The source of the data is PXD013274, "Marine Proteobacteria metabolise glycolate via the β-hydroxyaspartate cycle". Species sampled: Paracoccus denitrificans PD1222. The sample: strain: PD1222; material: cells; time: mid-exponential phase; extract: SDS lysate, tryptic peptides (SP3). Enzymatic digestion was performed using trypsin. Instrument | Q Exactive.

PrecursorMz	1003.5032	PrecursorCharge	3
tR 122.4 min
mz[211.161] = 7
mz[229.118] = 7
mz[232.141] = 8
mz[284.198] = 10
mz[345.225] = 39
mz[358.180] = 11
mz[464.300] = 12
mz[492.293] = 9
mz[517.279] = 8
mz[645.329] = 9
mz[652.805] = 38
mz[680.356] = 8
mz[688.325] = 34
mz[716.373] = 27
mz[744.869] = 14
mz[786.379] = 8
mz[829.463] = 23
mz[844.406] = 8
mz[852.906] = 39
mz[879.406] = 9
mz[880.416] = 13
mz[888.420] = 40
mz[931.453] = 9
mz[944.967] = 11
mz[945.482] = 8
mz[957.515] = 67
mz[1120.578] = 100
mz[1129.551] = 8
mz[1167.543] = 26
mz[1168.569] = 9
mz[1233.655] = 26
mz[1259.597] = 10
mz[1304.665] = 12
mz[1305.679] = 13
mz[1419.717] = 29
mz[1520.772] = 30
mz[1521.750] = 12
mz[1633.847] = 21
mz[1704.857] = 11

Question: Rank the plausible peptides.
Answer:
1. ALLGHSDADVGMHALTDAIYGALAQGDIGR [almost certain, 99%]

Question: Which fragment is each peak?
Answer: 232.14 = y(2), 345.23 = y(3), 517.28 = y(5), 645.33 = y(6), 716.37 = y(7), 829.46 = y(8), 957.52 = y(10), 1120.58 = y(11), 1233.66 = y(12), 1419.72 = y(14), 1520.77 = y(15), 1633.85 = y(16), 492.29 = b(5), 880.42 = b(9), 1167.54 = b(12), 652.81 = b(13) 2+, 688.33 = b(14) 2+, 744.87 = b(15) 2+, 852.91 = b(17) 2+, 888.42 = b(18) 2+, 944.97 = b(19) 2+, 786.38 = b(16)-H2O 2+, 879.41 = b(18)-H2O 2+, 464.30 = a(5), 229.12 = int DI, 284.20 = int LLG

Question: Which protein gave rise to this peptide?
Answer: Bifunctional enzyme IspD/IspF (ispDF, A1B890), residues 253 to 282.

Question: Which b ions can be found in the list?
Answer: b5, b9, b12, b13, b14, b15, b17, b18 and b19.

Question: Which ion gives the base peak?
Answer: m/z 1120.578 = y(11); the last 11 residues (YGALAQGDIGR), charge 1+.

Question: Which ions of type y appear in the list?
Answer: y2, y3, y5, y6, y7, y8, y10, y11, y12, y14, y15 and y16.